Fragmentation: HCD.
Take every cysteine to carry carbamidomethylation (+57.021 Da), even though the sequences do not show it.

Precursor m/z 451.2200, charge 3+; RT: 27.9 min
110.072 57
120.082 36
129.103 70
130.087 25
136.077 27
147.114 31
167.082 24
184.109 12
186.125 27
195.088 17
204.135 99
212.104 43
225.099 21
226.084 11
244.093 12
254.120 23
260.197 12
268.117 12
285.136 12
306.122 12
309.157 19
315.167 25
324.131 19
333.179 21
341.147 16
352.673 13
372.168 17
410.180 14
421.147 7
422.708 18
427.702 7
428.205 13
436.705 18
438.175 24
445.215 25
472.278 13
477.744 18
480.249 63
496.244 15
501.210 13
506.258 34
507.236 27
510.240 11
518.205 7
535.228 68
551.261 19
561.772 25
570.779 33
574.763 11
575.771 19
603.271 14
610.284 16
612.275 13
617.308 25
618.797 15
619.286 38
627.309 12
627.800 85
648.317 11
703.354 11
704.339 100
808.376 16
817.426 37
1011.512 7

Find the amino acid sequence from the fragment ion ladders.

The precursor's neutral mass is 1350.638 Da, given m/z 451.2200 and charge 3+.

y-ion ladder, read starting at the C-terminus, from H2O plus a proton (19.018):
y1 147.114: +128.096 = K
y2 204.135: +57.021 = G
y3 333.179: +129.044 = possibly E
y4 480.249: +147.070 = F
y5 617.308: +137.059 = H
y6 704.339: +87.031 = S
y7 817.426: +113.087 = L/I
y9 1011.512: +194.086 = a mass that would fit G + H, or P + P
Beyond the last y ion, up to the whole peptide (MH+): 340.13 = an unread stretch

b series, N-terminal residue first, counted from a proton (1.007):
b2 212.104: +211.097 = a mass that would fit N + P
b3 341.147: +129.043 = E
b5 535.228: +194.081 = a mass that would fit G + H
b6 648.317: +113.089 = L/I

Partial sequence: [211.097 Da]E[194.081 Da]LSHF[129.044 Da]GK. L is written for L/I.

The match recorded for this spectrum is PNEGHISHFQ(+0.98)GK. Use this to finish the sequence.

211.097 = PN (calculated 211.096)
194.081 = GH (calculated 194.080)
129.044 = Q(+0.98) (calculated 129.043)
Whole peptide: calculated 1350.632 Da, measured 1350.638.

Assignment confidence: 0.99
Assignments:
m/z 110.072: immonium H
m/z 120.082: immonium F
m/z 129.103: y1-H2O
m/z 130.087: y1-NH3
m/z 147.114: y1
m/z 184.109: a2
m/z 186.125: y2-H2O
m/z 195.088: internal-GH
m/z 204.135: y2
m/z 212.104: b2
m/z 225.099: internal-SH
m/z 226.084: internal-NE-H2O
m/z 244.093: internal-NE
m/z 268.117: b5^2
m/z 285.136: internal-HF
m/z 306.122: internal-EGH-H2O
m/z 309.157: y5^2
m/z 315.167: y3-H2O
m/z 324.131: internal-EGH
m/z 333.179: y3
m/z 341.147: b3
m/z 352.673: y6^2
m/z 372.168: internal-SHF
m/z 427.702: b8-H2O^2
m/z 436.705: b8^2
m/z 438.175: internal-NEGH
m/z 445.215: prec-H2O^3
m/z 477.744: y8^2
m/z 480.249: y4
m/z 501.210: internal-SHFQ(+0.98)
m/z 506.258: y9^2
m/z 507.236: a5
m/z 510.240: b9^2
m/z 518.205: b5-NH3
m/z 535.228: b5
m/z 561.772: y10-H2O^2
m/z 570.779: y10^2
m/z 574.763: b10^2
m/z 603.271: b11^2
m/z 617.308: y5
m/z 618.797: y11-H2O^2
m/z 619.286: y11-NH3^2
m/z 627.800: y11^2
m/z 648.317: b6
m/z 704.339: y6
m/z 817.426: y7
m/z 1011.512: y9